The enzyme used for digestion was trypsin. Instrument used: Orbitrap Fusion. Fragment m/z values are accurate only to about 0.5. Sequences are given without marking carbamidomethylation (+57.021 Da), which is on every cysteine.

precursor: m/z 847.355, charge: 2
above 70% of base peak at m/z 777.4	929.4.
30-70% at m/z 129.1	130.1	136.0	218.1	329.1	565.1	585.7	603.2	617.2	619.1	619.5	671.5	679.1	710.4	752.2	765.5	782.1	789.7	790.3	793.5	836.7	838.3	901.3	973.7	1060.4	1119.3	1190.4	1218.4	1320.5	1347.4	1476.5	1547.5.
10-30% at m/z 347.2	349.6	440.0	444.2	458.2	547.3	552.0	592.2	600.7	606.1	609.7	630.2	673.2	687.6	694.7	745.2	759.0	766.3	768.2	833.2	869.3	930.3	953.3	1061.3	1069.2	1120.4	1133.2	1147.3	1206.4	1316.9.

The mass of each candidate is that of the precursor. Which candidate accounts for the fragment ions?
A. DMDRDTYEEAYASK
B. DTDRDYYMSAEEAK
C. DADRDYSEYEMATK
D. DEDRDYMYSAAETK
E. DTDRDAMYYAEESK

Best fit: B
The b and y ion matches total 3 for A, 16 for B, 4 for C, 3 for D and 4 for E.

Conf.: confident, 99%
Fragment assignments: y2 at 218.1 | y3 at 347.2 | y5 at 547.3 | y10 at 1206.4 | y13(2+) at 789.7 | b5 at 603.2 | b6 at 766.3 | b7 at 929.4 | b8 at 1060.4 | b9 at 1147.3 | b10 at 1218.4 | b10(2+) at 609.7 | b11 at 1347.4 | b12 at 1476.5 | b13 at 1547.5 | y1-H2O at 129.1 | y4-H2O at 458.2 | precursor-H2O(2+) at 838.3 | imm(Y) at 136.0 | b7 13C at 930.3 | b8 13C at 1061.3